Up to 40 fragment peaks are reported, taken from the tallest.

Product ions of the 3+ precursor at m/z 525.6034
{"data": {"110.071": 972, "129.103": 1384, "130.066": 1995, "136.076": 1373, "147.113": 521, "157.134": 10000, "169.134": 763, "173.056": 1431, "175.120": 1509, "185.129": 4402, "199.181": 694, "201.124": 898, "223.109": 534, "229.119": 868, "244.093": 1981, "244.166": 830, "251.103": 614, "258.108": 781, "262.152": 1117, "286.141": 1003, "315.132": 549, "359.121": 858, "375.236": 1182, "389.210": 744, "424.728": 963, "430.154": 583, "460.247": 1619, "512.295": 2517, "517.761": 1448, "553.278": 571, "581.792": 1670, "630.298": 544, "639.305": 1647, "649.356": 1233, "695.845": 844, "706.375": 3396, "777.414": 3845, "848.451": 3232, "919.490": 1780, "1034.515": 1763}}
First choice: ALLDGADAAAGHHLSR [very strong, 99%]
PTMs: none
Mass error: -4.9 ppm
Share of listed intensity explained: 86%
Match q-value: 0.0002
Identified fragments:
175.12 y1+
262.15 y2+
375.24 y3+
512.30 y4+
649.36 y5+
706.38 y6+
777.41 y7+
389.21 y7++
848.45 y8+
424.73 y8++
919.49 y9+
460.25 y9++
1034.52 y10+
517.76 y10++
553.28 y11++
581.79 y12++
639.31 y13++
695.85 y14++
185.13 b2+
630.30 y13-H2O++
157.13 a2+
173.06 int(DG)
201.12 int(LS)
229.12 int(LD)
244.09 int(DGA)
258.11 int(ADA)
286.14 int(LDG)
315.13 int(GADA)
359.12 int(DGAD)
110.07 immonium H

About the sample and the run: The sample was prepared from Triticum aestivum. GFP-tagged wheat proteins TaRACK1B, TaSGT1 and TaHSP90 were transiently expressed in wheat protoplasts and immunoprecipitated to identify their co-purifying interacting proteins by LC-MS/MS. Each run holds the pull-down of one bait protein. Recorded for this sample: material: protoplasts; genotype: transient expression of TaSGT1-GFP; treatment: bait TaSGT1-GFP; time: 16 h after transfection; extract: immunoprecipitation eluate. Proteins were subjected to digestion with trypsin. The data were collected using HCD fragmentation.